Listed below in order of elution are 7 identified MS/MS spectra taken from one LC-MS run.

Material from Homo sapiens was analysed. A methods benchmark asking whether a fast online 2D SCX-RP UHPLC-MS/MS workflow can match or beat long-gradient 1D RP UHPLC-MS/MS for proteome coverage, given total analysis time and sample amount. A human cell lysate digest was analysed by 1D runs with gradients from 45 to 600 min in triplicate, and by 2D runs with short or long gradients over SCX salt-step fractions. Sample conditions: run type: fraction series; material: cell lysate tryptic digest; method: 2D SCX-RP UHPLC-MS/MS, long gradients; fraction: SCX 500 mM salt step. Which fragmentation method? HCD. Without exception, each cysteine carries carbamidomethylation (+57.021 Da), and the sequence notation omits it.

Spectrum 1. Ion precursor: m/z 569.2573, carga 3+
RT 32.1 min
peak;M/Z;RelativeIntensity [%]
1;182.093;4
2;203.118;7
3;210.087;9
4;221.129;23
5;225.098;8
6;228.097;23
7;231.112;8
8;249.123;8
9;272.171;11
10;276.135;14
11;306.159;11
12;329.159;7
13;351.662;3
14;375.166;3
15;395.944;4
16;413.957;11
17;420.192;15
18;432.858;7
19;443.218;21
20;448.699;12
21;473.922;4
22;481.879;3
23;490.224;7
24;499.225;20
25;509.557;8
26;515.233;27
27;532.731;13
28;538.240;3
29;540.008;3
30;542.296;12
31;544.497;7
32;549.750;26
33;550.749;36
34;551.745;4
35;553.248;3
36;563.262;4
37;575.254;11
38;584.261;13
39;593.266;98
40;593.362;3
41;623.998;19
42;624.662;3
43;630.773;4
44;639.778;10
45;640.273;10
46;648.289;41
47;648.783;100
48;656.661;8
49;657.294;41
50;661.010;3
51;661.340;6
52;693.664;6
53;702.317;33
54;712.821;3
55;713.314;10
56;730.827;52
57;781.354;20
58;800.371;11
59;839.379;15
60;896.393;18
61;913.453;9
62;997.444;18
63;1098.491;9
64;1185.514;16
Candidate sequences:
1. GSTFQSTTGHCVHMR 0.99
Explained intensity: 68%
Bond coverage: 11 of 14
From protein: Heterogeneous nuclear ribonucleoprotein H (HNRNPH1, P31943)
Order not fixed by the main ion series: G1-S2, C11-V12, M14-R15
Fragment annotation: y11-NH3 2+ (648.783), y10 2+ (593.266), y12 2+ (730.827), y11-H2O 2+ (648.289), y11 2+ (657.294), y5 (702.317), y9 2+ (549.750), b3-H2O (228.097), int(TF-CO) (221.129), y3 (443.218), y8 2+ (499.225), y13 2+ (781.354), y7 (896.393), y8 (997.444), y10 (1185.514), y6 2+ (420.192), y6 (839.379), int(FQ) (276.135), y10-H2O 2+ (584.261), y7 2+ (448.699), y2 (306.159), y9 (1098.491), int(TF) (249.123), int(TF-H2O) (231.112), y8-H2O 2+ (490.224), y5 2+ (351.662), b4-H2O (375.166)

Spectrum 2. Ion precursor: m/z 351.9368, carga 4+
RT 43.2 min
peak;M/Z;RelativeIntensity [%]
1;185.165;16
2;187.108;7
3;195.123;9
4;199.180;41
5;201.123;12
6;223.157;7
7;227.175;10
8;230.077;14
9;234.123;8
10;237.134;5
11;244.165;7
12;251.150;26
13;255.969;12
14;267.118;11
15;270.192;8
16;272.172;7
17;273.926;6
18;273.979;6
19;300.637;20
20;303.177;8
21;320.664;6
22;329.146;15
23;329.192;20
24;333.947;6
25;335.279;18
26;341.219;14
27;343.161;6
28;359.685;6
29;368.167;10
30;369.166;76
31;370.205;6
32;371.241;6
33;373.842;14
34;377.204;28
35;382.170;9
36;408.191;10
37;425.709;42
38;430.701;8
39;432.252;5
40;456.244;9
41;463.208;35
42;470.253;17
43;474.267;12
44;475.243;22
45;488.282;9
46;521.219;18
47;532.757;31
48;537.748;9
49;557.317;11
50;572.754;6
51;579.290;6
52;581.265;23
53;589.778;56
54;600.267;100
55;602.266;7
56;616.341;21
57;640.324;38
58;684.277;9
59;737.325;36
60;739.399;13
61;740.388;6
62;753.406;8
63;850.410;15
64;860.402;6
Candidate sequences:
1. LINDVLHHCQR 0.99
Explained intensity: 57%
Bond coverage: 8 of 10
From protein: Calcium homeostasis endoplasmic reticulum protein (CHERP, Q8IWX8)
Order not fixed by the main ion series: Q10-R11
Fragment annotation: y4 (600.267), y5 2+ (369.166), y9 2+ (589.778), y6 2+ (425.709), a2 (199.180), y5 (737.325), y3 (463.208), y8 2+ (532.757), int(LH) (251.150), y9-NH3 2+ (581.265), y7 2+ (475.243), y4 2+ (300.637), int(NDV) (329.146), y6 (850.410), int(ND) (230.077), b3 (341.219), b2 (227.175), b4 (456.244), y2 (303.177), int(LH-CO) (223.157), int(IND) (343.161)

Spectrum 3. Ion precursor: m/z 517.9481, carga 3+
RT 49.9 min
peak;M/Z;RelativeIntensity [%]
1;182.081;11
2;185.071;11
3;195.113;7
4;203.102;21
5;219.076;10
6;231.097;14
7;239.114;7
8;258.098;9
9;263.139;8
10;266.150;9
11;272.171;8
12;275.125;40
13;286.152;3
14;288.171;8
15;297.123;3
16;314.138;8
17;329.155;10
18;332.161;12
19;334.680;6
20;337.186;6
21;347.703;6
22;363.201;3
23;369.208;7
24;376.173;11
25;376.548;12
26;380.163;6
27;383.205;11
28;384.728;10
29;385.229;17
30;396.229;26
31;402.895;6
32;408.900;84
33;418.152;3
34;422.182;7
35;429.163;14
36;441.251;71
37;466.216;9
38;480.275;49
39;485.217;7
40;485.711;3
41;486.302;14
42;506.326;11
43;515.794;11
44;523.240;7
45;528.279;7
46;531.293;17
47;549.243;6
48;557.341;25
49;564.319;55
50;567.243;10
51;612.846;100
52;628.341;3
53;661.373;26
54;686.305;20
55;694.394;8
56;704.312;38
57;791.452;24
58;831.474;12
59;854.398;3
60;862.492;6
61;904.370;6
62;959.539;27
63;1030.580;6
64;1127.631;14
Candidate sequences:
1. TQ(deam)PPPAPAPHATLPR 0.99
Explained intensity: 62%
Bond coverage: 11 of 14
From protein: Fatty acid synthase (FASN, P49327)
Order not fixed by the main ion series: T1-Q2, T12-L13, P14-R15
Fragment annotation: y12 2+ (612.846), y12 3+ (408.900), y13 3+ (441.251), y11 2+ (564.319), y9 2+ (480.275), y9 (959.539), y7 2+ (396.229), y13 2+ (661.373), y5 (557.341), y7 (791.452), a2 (203.102), int(PPPAPA) (531.293), b2 (231.097), y11 (1127.631), y4 (486.302), y10 2+ (515.794), int(PPA) (266.150), y2 (272.171), y6 (694.394), int(PP) (195.113), y8 (862.492), y6 2+ (347.703), y10 (1030.580), int(PAPA) (337.186), int(PPPA) (363.201)

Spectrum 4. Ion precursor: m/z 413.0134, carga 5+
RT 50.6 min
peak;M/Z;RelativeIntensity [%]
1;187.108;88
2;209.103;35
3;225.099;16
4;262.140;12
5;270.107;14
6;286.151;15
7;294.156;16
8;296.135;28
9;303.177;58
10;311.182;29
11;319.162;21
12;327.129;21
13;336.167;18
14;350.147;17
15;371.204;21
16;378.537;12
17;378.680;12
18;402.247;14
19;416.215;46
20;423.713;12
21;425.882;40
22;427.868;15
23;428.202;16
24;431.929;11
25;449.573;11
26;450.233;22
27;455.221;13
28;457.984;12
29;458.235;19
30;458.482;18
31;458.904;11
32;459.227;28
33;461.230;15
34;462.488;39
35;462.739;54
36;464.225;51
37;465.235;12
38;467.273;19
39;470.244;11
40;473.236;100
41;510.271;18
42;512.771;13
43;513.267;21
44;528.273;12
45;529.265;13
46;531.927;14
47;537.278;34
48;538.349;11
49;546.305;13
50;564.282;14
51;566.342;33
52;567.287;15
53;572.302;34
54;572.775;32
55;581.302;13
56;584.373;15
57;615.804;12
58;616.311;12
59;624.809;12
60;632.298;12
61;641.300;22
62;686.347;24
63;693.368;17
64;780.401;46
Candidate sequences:
1. DVRPGGVVHSFSHNVGPGDK 0.99
Explained intensity: 42%
Bond coverage: 12 of 19
From protein: Myeloid-derived growth factor (MYDGF, Q969H8)
Order not fixed by the main ion series: D1-V2, G5-V8, F11-H13, D19-K20
Fragment annotation: y5 (473.236), a2 (187.108), y4 (416.215), y6 (572.302), y11 2+ (572.775), int(RPG) (311.182), b13 3+ (459.227), y7 (686.347), y12 2+ (641.300), b3 (371.204), int(GPGD) (327.129), y3 (319.162), y12 3+ isotope (428.202), y12 3+ (427.868), b11-H2O 2+ (567.287), int(PGD) (270.107), y17 3+ (564.282), y16 3+ (531.927), y5-H2O (455.221), y10 2+ (529.265), y2 (262.140), y18 3+ (616.311), y12-H2O 2+ (632.298)

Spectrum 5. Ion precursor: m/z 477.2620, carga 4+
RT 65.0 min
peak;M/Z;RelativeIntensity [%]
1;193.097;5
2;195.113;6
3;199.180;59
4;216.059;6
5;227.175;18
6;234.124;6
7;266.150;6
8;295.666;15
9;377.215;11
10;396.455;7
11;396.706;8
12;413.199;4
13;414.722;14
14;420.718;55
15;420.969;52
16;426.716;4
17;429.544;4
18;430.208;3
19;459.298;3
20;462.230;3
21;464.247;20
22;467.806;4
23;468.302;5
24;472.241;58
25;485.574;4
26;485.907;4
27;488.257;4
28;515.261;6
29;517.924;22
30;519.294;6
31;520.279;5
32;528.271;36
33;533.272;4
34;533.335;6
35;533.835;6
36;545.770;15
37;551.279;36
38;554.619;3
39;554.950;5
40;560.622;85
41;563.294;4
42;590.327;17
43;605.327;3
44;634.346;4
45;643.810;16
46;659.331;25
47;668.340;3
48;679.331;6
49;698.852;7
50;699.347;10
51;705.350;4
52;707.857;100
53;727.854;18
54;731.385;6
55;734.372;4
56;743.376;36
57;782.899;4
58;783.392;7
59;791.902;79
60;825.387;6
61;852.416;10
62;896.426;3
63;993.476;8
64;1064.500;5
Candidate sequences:
1. IIPPAPPRPDFDASREK 0.99
Explained intensity: 72%
Bond coverage: 10 of 16
From protein: Sorting nexin-6 (SNX6, Q9UNH7)
Order not fixed by the main ion series: P7-R8, P9-D10, S14-K17
Fragment annotation: y12 2+ (707.857), y15 3+ (560.622), y14 2+ (791.902), a2 (199.180), y12 3+ (472.241), y15 4+ (420.718), y15 4+ isotope (420.969), y14 3+ (528.271), y13 2+ (743.376), y11 2+ (659.331), b2 (227.175), y5 (590.327), y5 2+ (295.666), y7 (852.416), y12-NH3 2+ (699.347), y14 4+ isotope (396.706), y14 4+ (396.455), y14-NH3 2+ (783.392), y12-H2O 2+ (698.852), y4 (519.294), int(PPA) (266.150), int(PP) (195.113), y9 (1064.500), y6 (705.350), y14-H2O 2+ (782.899), y7 2+ (426.716), int(PPRPD) (563.294), y13-H2O 2+ (734.372)

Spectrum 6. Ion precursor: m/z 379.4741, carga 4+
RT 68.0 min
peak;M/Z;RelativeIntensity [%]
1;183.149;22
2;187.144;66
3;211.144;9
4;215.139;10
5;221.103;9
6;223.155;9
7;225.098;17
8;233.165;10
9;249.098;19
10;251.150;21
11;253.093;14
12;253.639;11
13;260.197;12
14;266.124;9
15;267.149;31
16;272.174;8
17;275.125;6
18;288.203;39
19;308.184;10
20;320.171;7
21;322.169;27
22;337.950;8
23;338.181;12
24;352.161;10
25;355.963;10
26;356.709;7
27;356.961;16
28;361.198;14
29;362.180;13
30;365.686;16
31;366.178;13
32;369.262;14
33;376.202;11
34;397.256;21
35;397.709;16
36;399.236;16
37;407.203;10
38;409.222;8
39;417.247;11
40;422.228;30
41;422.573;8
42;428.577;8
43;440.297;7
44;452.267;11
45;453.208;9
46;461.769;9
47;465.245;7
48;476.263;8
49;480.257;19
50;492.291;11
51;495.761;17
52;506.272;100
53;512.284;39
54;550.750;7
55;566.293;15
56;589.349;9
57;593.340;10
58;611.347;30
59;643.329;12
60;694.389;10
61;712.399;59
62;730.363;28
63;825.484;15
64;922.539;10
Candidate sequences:
1. TLQHLPLTVDHLK 0.99
Explained intensity: 35%
Bond coverage: 9 of 12
From protein: Serine/threonine-protein phosphatase 1 regulatory subunit 10 (PPP1R10, Q96QC0)
Order not fixed by the main ion series: T1-L2, Q3-H4, L12-K13
Fragment annotation: a2 (187.144), y6 (712.399), y4 (512.284), y5 (611.347), y3 (397.256), b4 (480.257), y7 (825.484), int(DHL) (366.178), y2 (260.197), int(LQHL) (492.291), int(VDH) (352.161), y8 3+ (308.184), b5 (593.340), y6-H2O (694.389), b2 (215.139), y8 (922.539), y8 2+ (461.769), int(TVDH) (453.208), int(QHLP) (476.263), int(VDHL) (465.245)

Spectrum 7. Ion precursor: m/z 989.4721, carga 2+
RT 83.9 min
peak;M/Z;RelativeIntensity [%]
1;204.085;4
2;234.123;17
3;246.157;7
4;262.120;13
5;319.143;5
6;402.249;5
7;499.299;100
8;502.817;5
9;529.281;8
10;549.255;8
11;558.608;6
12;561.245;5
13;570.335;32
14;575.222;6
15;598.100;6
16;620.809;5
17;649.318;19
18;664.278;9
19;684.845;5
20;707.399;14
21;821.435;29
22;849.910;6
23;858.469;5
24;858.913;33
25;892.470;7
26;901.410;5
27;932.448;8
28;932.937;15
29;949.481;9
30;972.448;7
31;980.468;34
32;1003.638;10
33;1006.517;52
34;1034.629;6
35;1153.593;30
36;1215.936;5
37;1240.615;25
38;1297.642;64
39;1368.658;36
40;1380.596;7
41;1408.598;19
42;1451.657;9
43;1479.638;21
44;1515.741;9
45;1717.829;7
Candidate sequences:
1. NFGGSFAGSFGGAGGHAPGVAR 0.99
Explained intensity: 83%
Bond coverage: 17 of 21
From protein: Heterogeneous nuclear ribonucleoprotein M (HNRNPM, P52272)
Order not fixed by the main ion series: G4-S5, G19-V20, A21-R22
Fragment annotation: y5 (499.299), y15 (1297.642), y12 (1006.517), y16 (1368.658), p-H2O 2+ (980.468), y20 2+ (858.913), y6 (570.335), y13 (1153.593), y9 (821.435), y14 (1240.615), b17 (1479.638), b16 (1408.598), y15 2+ (649.318), a2 (234.123), y7 (707.399), b2 (262.120), b7-NH3 (664.278), y17 (1515.741), y11 (949.481), y21 2+ (932.448), y2 (246.157), y10 (892.470), y20-H2O 2+ (849.910), y4 (402.249), y16 2+ (684.845), b3 (319.143), y14 2+ (620.809)